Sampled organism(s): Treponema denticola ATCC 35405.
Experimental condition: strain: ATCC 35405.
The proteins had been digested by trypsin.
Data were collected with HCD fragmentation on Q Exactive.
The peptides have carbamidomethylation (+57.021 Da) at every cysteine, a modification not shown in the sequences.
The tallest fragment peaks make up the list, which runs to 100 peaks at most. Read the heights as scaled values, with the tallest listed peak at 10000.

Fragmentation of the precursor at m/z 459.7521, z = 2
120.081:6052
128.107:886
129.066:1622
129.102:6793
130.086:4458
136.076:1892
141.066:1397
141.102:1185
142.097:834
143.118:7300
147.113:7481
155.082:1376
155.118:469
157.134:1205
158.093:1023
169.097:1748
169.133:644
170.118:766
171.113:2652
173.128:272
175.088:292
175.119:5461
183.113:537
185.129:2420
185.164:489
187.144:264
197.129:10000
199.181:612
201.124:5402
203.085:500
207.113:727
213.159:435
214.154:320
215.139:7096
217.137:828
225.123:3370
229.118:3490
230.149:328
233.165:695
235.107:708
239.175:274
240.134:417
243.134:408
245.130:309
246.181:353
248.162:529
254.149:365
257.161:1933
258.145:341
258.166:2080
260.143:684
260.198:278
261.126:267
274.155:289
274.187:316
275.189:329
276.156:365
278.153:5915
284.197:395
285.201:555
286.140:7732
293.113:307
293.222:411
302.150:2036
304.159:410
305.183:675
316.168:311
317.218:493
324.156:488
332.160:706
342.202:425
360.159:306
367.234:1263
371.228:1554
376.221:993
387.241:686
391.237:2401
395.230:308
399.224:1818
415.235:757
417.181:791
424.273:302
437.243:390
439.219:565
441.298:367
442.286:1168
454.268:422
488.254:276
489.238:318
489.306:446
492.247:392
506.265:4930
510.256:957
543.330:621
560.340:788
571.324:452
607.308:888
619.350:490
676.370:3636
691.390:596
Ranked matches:
1. ELGIDLMK 99%
Modifications: none
Formula: C40H71N9O13S
Theoretical neutral mass: 917.4892 Da
Precursor error: +0.5 ppm
Cleavages seen: 7 of 7
Protein: Metallo-beta-lactamase family protein (TDE_1541, Q73MG7)
Protein positions: 85-92
Neutral mass: 917.490 Da
Annotation: 129.10 = y1-H2O; 130.09 = y1-NH3; 147.11 = y1; 215.14 = a2; 225.12 = b2-H2O; 243.13 = b2; 260.14 = y2-H2O; 261.13 = y2-NH3; 278.15 = y2; 284.20 = internal LGI; 286.14 = internal GID; 342.20 = internal IDL; 360.16 = internal DLM; 391.24 = y3; 395.23 = y7^2+; 399.22 = internal LGID; 488.25 = y4-H2O; 489.24 = y4-NH3; 506.27 = y4; 510.26 = b5-H2O; 619.35 = y5; 676.37 = y6